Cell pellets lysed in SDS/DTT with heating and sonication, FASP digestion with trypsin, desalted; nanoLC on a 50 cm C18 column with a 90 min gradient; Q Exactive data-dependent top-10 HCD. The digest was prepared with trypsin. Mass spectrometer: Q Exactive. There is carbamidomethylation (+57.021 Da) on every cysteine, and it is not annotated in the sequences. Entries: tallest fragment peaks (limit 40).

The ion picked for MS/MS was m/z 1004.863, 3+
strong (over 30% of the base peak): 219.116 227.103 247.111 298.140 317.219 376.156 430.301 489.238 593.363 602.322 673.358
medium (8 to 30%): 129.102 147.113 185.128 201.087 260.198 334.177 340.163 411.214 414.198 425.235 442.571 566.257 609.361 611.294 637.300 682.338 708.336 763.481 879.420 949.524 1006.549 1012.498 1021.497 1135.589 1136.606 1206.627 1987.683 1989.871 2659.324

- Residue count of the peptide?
  The peptide has 30 residues.

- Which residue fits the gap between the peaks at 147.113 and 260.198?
  gap=113.085; residue=leucine or isoleucine (L/I); residue mass=113.084

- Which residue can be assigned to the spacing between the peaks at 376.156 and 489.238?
  The gap comes to 113.082. The residue that fits is leucine or isoleucine (L/I), residue mass 113.084.

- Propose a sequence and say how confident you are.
  #1 M[Oxidation]VELLAPAGNPEALEAAIAEGADAVYLGLK | 99%

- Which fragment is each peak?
  129.102 is y1-H2O+ | 147.113 is y1+ | 185.128 is int LA | 201.087 is int EA | 219.116 is a2+ | 227.103 is int PE | 247.111 is b2+ | 260.198 is y2+ | 298.140 is int PEA | 317.219 is y3+ | 334.177 is int AVY | 340.163 is int PAGN | 376.156 is b3+ | 430.301 is y4+ | 489.238 is b4+ | 566.257 is int PAGNPE | 593.363 is y5+ | 602.322 is b5+ | 609.361 is b6-CH4SO+ | 673.358 is b6+ | 763.481 is y7+ | 949.524 is y9+ | 1006.549 is y10+ | 1012.498 is b10+ | 1135.589 is y11+ | 1206.627 is y12+